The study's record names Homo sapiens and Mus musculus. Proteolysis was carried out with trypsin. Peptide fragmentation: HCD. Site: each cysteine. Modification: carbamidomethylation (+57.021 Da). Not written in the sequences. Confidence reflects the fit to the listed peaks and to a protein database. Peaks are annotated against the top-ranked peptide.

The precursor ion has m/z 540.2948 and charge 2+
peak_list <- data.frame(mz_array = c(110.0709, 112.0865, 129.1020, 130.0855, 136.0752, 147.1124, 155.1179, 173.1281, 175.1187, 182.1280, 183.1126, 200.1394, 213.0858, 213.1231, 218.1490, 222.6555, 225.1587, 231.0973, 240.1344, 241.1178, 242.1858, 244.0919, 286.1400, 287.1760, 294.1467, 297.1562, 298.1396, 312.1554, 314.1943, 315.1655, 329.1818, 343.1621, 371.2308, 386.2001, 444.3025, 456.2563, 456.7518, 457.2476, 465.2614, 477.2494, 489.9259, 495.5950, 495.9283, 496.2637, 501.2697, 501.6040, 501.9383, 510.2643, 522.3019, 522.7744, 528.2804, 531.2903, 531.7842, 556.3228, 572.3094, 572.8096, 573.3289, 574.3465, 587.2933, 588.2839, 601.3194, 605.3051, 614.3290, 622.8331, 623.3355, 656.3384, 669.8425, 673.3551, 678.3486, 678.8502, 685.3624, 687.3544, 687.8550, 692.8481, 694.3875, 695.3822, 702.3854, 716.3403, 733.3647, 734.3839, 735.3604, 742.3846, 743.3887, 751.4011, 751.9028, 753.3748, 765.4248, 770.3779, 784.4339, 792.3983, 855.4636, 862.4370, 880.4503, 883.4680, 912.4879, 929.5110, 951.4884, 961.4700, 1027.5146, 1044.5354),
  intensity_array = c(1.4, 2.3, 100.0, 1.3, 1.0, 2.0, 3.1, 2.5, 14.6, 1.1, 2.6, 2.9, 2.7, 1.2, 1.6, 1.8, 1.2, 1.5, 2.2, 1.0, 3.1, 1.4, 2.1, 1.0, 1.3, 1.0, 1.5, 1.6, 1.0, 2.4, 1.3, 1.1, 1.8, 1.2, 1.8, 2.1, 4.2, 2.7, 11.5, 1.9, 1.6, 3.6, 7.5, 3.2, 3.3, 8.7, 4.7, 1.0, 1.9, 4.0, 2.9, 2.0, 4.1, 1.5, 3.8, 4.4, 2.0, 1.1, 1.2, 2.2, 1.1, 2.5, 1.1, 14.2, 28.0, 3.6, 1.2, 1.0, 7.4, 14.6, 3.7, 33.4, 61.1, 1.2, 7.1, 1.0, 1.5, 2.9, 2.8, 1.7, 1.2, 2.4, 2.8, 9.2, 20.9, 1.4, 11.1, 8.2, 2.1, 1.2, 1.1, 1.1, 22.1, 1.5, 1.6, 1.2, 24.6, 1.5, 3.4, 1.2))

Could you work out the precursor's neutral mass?
1078.575 Da [(m/z − 1.00728) × 2].

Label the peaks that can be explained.
112.0865 [R-NH3 immonium], 175.1187 [y1], 182.1280 [b2-H2O], 183.1126 [b2-NH3], 200.1394 [b2], 297.1562 [b3-H2O], 298.1396 [b3-NH3], 315.1655 [b3], 386.2001 [b4], 522.3019 [y4], 531.2903 [precursor-H2O^2], 531.7842 [precursor-NH3^2], 694.3875 [y6], 765.4248 [y7], 862.4370 [y8-H2O], 880.4503 [y8], 951.4884 [y9]

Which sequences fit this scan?
KADAATSFLR
Confidence: very strong
Likely also present: IKETVDQVEELRR (3+, m/z 538.96): 242.1858 [b2], 371.2308 [b3], 444.3025 [y3], 702.3854 [y5], 929.5110 [y7], 1044.5354 [y8]